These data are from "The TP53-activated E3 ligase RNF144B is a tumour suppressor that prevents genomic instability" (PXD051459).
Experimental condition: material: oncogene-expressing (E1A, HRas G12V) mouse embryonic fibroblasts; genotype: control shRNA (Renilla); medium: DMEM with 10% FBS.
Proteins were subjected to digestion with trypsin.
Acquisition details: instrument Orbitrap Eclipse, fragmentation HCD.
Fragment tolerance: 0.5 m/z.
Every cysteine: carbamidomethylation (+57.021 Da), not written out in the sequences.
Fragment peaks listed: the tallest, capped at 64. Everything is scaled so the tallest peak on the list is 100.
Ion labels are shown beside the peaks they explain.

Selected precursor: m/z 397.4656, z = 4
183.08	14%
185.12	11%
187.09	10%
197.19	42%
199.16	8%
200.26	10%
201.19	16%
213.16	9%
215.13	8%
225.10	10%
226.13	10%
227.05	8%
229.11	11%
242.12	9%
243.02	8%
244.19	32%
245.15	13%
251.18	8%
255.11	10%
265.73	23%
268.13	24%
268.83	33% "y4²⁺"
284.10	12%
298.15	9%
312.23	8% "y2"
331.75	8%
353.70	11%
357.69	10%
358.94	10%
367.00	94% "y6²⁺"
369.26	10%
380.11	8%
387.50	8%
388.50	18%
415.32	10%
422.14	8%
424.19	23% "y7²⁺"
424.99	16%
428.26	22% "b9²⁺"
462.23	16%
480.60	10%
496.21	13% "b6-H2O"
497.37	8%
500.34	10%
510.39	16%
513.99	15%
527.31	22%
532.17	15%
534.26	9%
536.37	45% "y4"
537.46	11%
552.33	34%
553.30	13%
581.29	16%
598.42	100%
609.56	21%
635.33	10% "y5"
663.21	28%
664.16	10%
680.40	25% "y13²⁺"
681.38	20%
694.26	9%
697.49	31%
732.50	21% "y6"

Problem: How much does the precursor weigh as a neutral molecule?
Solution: 1585.833 Da [(m/z − 1.00728) × 4].

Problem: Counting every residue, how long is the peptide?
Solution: The peptide has 15 residues.

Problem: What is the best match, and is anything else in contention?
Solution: QVATGGIIDPVHSHR [99%]

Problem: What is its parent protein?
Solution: Plectin (Plec, Q9QXS1), residues 3612 to 3626.

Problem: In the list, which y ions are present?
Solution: y2, y4, y5, y6, y7 and y13.

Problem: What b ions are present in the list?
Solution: b9.

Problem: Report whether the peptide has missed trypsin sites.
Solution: Count: 0.